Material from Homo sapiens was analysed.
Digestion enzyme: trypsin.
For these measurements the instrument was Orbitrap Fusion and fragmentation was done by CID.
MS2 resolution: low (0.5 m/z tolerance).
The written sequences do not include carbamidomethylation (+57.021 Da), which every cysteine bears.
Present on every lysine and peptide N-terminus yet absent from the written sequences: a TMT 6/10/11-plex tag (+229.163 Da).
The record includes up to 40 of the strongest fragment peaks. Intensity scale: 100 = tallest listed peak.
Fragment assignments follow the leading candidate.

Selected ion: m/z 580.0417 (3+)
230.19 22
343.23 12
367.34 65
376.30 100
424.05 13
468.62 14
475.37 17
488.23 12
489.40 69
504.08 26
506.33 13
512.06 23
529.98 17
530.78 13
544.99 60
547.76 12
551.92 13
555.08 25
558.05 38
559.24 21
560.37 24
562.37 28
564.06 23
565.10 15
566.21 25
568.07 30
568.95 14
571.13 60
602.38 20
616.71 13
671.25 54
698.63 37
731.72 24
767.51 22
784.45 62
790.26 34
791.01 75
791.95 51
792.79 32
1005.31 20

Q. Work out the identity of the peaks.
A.
- 376.30: y1
- 367.34: y2 2+
- 468.62: y4 2+
- 560.37: y6 2+
- 616.71: y7 2+
- 698.63: y8 2+
- 343.23: b1
- 506.33: b2
- 488.23: b2-H2O

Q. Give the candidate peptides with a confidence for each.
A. LYLALSDKK
P(correct): 99%